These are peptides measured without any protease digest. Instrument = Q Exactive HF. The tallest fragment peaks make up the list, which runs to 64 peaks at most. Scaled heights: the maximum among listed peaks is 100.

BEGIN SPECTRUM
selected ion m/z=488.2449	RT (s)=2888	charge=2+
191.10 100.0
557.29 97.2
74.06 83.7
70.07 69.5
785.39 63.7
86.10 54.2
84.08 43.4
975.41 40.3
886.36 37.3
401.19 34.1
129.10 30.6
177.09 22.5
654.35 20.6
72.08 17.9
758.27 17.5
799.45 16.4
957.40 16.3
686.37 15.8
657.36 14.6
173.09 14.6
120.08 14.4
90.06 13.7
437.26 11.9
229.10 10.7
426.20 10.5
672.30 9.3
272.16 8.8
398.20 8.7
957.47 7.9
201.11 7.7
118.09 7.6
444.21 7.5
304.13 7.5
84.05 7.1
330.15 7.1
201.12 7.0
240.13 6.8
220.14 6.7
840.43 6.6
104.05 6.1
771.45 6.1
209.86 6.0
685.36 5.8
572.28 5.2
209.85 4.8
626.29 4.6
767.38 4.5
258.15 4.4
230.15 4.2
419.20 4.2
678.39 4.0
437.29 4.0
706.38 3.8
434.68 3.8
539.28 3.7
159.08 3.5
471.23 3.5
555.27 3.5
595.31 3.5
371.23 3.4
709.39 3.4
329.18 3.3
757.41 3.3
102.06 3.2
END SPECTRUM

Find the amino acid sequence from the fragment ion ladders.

In neutral form, the 2+ precursor at m/z 488.2449 has a mass of 974.475 Da.

The y ladder begins at 19.018 (water plus a proton) and is read from the C-terminus:
y1 90.06: +71.04 = A
y2 191.10: +101.04 = T
y4 419.20: +228.10 = a gap that could be D + L/I, or E + V, or M + P, or N + N
From the end of the y ladder to the whole peptide (MH+): 556.28 = a stretch that the mass alone does not identify

Beginning at a proton (1.007), read the b ions from the N-terminus:
b2 258.15: +257.14 = a gap that could be E + K, or R + T
b3 329.18: +71.03 = A
b4 444.21: +115.03 = D
b5 557.29: +113.08 = L/I
b6 654.35: +97.06 = P
b7 785.39: +131.04 = M
(MH+ - H2O) less the final b ion: 172.08 = a gap that could be A + T

Partial sequence: [gap 257.14]ADLPMTA. L stands for leucine or isoleucine, which have the same mass.

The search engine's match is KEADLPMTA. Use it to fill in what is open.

KE accounts for the 257.14 gap (calc. 257.138).
Calculated mass 974.474 Da; observed 974.475 Da.

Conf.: 99%
Identified fragments: 70.07 [immonium P] | 74.06 [immonium T] | 84.05 [immonium E-H2O] | 84.08 [immonium K-NH3] | 86.10 [immonium L/I] | 90.06 [y1] | 102.06 [immonium E] | 104.05 [immonium M] | 173.09 [y2-H2O] | 191.10 [y2] | 201.11 [int. PM-CO] | 229.10 [int. PM] | 230.15 [a2] | 240.13 [b2-H2O] | 258.15 [b2] | 304.13 [y3-H2O] | 329.18 [b3] | 330.15 [int. PMT] | 401.19 [y4-H2O] | 419.20 [y4] | 426.20 [b4-H2O] | 444.21 [b4] | 539.28 [b5-H2O] | 557.29 [b5] | 654.35 [b6] | 767.38 [b7-H2O] | 785.39 [b7]